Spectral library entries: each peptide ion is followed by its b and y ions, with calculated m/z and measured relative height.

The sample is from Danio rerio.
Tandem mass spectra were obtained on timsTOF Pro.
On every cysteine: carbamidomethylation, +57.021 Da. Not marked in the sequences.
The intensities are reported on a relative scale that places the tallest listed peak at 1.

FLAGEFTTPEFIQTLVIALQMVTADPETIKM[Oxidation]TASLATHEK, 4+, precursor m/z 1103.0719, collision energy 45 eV
261.160: 0.596 b2
332.197: 1.000 b3
413.214: 0.772 y3
514.262: 0.631 y4
518.261: 0.439 b5
585.299: 0.509 y5
665.329: 0.737 b6
766.377: 0.368 b7
785.415: 0.965 y7
856.452: 0.491 y8
867.425: 0.544 b8
894.446: 0.649 y16^2
929.964: 0.684 y17^2
957.500: 0.158 y9
980.488: 0.386 y18^2
1030.022: 0.351 y19^2
1095.543: 0.561 y20^2
1159.572: 0.737 y21^2
1216.114: 0.790 y22^2
1251.633: 0.175 y23^2
1353.672: 0.439 b12
1481.731: 0.386 b13

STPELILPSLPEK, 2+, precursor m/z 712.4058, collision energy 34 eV
276.155: 0.208 y2
286.140: 0.153 b3
373.208: 0.679 y3
415.182: 0.198 b4
486.292: 0.117 y4
528.266: 0.328 b5
573.324: 0.036 y5
641.350: 0.166 b6
670.377: 1.000 y6
754.435: 0.091 b7
783.461: 0.497 y7
851.487: 0.075 b8
896.545: 0.276 y8
1009.629: 0.153 y9
1138.672: 0.114 y10
1235.725: 0.081 y11

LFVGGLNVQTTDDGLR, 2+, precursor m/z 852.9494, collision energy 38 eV
261.160: 0.479 b2
345.224: 1.000 y3
360.228: 0.507 b3
417.250: 0.164 b4
460.251: 0.658 y4
474.271: 0.397 b5
575.278: 0.534 y5
587.355: 0.507 b6
676.326: 0.630 y6
701.398: 0.863 b7
777.374: 0.343 y7
800.466: 0.699 b8
905.432: 0.808 y8
1004.501: 0.247 y9
1118.544: 0.260 y10
1288.649: 0.534 y12
1345.671: 0.137 y13

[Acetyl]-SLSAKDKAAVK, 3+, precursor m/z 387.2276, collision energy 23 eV
317.218: 0.228 y3
330.166: 0.339 b3
380.240: 0.380 y7^2
388.255: 0.164 y4
415.758: 0.661 y8^2
422.232: 0.386 b8^2
459.274: 1.000 y9^2
515.816: 0.456 y10^2
516.350: 0.228 y5
529.298: 0.146 b5
631.377: 0.199 y6
644.325: 0.152 b6
759.472: 0.316 y7
830.509: 0.135 y8
917.541: 0.111 y9

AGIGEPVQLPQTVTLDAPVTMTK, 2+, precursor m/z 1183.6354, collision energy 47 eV
248.160: 0.960 y2
428.214: 0.840 b5
480.249: 1.000 y4
525.267: 0.240 b6
624.335: 0.560 b7
676.370: 0.680 y6
747.407: 0.920 y7
752.394: 0.900 b8
862.434: 0.180 y8
865.478: 0.460 b9
975.518: 0.460 y9
1076.566: 0.420 y10
1175.634: 0.940 y11
1501.793: 0.200 y14

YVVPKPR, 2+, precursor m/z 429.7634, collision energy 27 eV
263.139: 0.229 b2
272.172: 0.269 y2
362.207: 0.113 b3
400.267: 0.263 y3
497.319: 1.000 y4
587.355: 0.034 b5
596.388: 0.801 y5
695.456: 0.397 y6

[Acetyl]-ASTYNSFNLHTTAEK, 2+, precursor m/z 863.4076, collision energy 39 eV
276.155: 0.169 y2
302.135: 0.324 b3
347.193: 0.704 y3
448.240: 0.789 y4
465.198: 0.873 b4
549.288: 0.774 y5
579.241: 0.394 b5
666.273: 0.704 b6
686.347: 0.578 y6
799.431: 0.352 y7
913.474: 0.451 y8
1040.468: 0.324 b9
1060.542: 0.493 y9
1147.574: 1.000 y10
1177.527: 0.761 b10
1261.617: 0.296 y11
1278.575: 0.352 b11
1379.623: 0.211 b12
1579.702: 0.366 b14

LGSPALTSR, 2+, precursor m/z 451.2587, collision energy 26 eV
262.151: 0.215 y2
363.199: 0.731 y3
426.235: 0.235 b5
476.283: 1.000 y4
547.320: 0.792 y5
644.373: 0.570 y6
731.405: 0.087 y7
788.426: 0.282 y8

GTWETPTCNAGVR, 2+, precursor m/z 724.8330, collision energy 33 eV
331.209: 0.191 y3
345.156: 0.223 b3
402.246: 0.291 y4
474.198: 0.214 b4
516.289: 0.177 y5
575.246: 0.436 b5
672.299: 0.146 b6
676.320: 0.109 y6
777.367: 0.086 y7
874.420: 1.000 y8
933.377: 0.205 b8
975.468: 0.286 y9
1104.510: 0.050 y10
1118.457: 0.100 b10

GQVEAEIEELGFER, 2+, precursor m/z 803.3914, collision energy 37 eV
451.230: 0.616 y3
621.336: 0.315 y5
727.362: 1.000 b7
750.378: 0.151 y6
856.405: 0.288 b8
879.421: 0.507 y7
985.447: 0.658 b9
992.505: 0.904 y8
1098.531: 0.329 b10
1121.547: 0.370 y9